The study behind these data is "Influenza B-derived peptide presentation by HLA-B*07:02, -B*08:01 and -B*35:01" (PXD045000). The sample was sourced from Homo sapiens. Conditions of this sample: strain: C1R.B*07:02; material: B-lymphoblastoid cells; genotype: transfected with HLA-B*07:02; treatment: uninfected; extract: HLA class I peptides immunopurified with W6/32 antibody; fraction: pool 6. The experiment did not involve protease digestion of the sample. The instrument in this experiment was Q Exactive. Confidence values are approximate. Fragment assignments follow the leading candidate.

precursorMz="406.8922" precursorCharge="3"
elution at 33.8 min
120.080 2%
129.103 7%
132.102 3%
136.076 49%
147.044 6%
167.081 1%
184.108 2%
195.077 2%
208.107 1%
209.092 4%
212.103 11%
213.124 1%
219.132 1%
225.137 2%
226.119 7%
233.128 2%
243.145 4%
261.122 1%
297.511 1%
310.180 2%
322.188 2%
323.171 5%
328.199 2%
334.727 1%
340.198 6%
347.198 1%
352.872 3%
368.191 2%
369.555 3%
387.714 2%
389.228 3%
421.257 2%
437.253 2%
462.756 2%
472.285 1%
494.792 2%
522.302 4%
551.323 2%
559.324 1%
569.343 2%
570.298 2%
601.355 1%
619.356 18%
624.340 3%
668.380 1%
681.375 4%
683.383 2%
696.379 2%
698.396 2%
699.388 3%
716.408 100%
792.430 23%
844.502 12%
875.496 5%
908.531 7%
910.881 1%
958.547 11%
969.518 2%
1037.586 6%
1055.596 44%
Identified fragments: 322.188 is y2 | 421.257 is y3 | 522.302 is y4 | 619.356 is y5 | 310.180 is y5^2+ | 716.408 is y6 | 844.502 is y7 | 958.547 is y8 | 1055.596 is y9 | 261.122 is b2 | 698.396 is y6-H2O | 699.388 is y6-NH3 | 1037.586 is y9-H2O | 233.128 is a2 | 184.108 is int. PN-CO | 212.103 is int. PN | 243.145 is int. NK | 340.198 is int. PNK | 437.253 is int. PNKP | 120.080 is imm. F | 136.076 is imm. Y
Top candidate: YPNKPPTVRF (99%)
Modifications: none
Theoretical neutral mass: 1217.6557 Da
Mass error: -0.8 ppm
Matched intensity: 70%
Bonds covered: 8 of 9
Precursor neutral mass: 1217.655 Da
Order taken from the database: R9-F10